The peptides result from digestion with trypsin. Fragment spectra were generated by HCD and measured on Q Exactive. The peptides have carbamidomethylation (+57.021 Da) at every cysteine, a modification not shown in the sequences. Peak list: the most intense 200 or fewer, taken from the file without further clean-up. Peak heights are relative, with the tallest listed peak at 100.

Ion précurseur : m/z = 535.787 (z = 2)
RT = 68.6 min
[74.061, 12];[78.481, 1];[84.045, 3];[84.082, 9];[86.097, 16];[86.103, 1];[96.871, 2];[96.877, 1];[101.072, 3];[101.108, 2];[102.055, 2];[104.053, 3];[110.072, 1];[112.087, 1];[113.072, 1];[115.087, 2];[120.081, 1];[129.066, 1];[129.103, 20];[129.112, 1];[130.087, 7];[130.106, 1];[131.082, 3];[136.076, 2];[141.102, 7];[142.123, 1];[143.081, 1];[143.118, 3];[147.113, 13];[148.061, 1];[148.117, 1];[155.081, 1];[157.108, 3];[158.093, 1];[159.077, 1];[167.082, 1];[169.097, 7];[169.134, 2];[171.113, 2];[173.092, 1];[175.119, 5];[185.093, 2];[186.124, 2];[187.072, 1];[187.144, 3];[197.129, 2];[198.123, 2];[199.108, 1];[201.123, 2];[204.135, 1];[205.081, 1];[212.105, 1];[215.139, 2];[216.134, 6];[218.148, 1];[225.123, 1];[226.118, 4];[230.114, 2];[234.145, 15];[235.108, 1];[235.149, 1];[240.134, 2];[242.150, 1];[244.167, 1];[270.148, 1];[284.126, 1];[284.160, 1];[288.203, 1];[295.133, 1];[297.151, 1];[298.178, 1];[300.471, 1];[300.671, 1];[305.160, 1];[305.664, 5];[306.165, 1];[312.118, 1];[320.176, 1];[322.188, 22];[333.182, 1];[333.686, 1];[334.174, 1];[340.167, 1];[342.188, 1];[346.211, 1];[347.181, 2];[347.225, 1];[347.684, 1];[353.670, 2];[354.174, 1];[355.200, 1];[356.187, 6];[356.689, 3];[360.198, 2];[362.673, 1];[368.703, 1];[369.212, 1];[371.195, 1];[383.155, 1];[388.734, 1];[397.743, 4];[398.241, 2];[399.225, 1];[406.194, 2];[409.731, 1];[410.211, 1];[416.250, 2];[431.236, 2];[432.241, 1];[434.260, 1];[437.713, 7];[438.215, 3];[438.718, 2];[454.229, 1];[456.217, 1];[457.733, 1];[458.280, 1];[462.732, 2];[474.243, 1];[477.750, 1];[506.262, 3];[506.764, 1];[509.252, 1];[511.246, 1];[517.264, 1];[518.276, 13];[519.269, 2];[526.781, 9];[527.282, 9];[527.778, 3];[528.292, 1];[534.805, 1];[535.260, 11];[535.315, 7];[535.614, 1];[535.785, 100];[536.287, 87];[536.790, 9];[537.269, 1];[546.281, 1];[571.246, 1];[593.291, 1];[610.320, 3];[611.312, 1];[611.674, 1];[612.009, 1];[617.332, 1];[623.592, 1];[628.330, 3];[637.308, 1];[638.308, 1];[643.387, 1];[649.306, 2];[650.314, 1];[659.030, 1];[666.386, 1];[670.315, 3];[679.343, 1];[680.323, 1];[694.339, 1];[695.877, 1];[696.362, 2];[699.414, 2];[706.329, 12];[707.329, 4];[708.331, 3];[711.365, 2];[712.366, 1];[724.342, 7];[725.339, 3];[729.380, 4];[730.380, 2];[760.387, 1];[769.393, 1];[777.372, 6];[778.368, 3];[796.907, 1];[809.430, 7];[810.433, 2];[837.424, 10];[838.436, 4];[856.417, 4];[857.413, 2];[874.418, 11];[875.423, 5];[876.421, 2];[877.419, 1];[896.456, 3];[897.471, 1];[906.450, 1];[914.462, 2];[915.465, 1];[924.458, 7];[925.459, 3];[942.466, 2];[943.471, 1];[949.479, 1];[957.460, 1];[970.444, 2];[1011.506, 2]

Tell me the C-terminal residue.
K = lysine.

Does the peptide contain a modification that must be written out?
Nope.

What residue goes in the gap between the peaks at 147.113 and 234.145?
With a residue mass of 87.032, serine (S) matches the gap of 87.032.

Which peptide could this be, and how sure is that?
* RPGYYSLSK	high

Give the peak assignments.
84.082 immonium K-NH3 | 86.097 immonium L/I | 101.108 immonium K | 112.087 immonium R-NH3 | 129.103 y1-H2O | 129.112 a1 | 130.087 y1-NH3 | 130.106 y1-H2O isotope | 136.076 immonium Y | 147.113 y1 | 148.117 y1 isotope | 216.134 y2-H2O | 234.145 y2 | 235.149 y2 isotope | 347.225 y3 | 353.670 b6-H2O^2 | 354.174 b6-H2O^2 isotope | 362.673 b6^2 | 410.211 b7-H2O^2 | 416.250 y4-H2O | 434.260 y4 | 457.733 y8^2 | 462.732 b8^2 | 474.243 b4 | 526.781 precursor-H2O^2 | 527.282 precursor-H2O^2 isotope | 535.785 precursor^2 | 536.287 precursor^2 isotope | 536.790 precursor^2 2nd isotope | 637.308 b5 | 638.308 b5 isotope | 706.329 b6-H2O | 707.329 b6-H2O isotope | 708.331 b6-H2O 2nd isotope | 724.342 b6 | 725.339 b6 isotope | 760.387 y6 | 809.430 a7 | 810.433 a7 isotope | 837.424 b7 | 896.456 y8-H2O | 906.450 b8-H2O | 914.462 y8 | 915.465 y8 isotope | 924.458 b8 | 925.459 b8 isotope

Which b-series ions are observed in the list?
b4, b5, b6, b7 and b8.

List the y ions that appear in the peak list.
y1, y2, y3, y4, y6 and y8.

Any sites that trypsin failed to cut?
There are none.

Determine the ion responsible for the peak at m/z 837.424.
The peak at m/z 837.424 is the ion b7, which here means the first 7 residues (RPGYYSL), charge 1+.